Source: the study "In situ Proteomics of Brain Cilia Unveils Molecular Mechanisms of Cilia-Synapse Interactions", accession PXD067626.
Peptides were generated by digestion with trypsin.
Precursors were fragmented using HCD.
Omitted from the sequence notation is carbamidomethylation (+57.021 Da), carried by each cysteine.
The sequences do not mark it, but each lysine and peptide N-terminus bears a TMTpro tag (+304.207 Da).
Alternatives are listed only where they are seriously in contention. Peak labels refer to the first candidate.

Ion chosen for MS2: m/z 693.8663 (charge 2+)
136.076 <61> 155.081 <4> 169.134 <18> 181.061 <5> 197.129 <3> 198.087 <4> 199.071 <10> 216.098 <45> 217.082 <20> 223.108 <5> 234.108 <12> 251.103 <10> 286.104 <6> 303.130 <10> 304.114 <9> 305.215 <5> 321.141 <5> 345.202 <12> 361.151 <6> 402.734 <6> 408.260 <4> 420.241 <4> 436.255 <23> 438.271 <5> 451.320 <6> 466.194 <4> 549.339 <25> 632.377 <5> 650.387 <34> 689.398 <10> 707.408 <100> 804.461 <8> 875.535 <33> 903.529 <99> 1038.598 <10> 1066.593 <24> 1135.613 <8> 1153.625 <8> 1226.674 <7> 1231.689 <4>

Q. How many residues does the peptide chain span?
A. Residues: 10.

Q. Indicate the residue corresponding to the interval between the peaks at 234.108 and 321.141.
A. The gap amounts to 87.033; the matching residue is serine (S) at residue mass 87.032.

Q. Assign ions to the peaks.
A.
234.108,y_2
321.141,y_3
436.255,b_1
549.339,b_2
650.387,b_3
707.408,b_4
804.461,b_5
903.529,b_6
1066.593,b_7
1153.625,b_8
216.098,y_2-H2O
217.082,y_2-NH3
303.130,y_3-H2O
304.114,y_3-NH3
466.194,y_4-H2O
632.377,b_3-H2O
689.398,b_4-H2O
1135.613,b_8-H2O
408.260,a_1
875.535,a_6
1038.598,a_7
155.081,internal GP
169.134,internal PV-CO
197.129,internal PV
223.108,internal YS-CO
251.103,internal YS
136.076,Imm-Y
305.215,whole tag

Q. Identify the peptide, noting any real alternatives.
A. MLTGPVYSQS
Match confidence: near certain

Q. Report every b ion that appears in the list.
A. b1, b2, b3, b4, b5, b6, b7 and b8.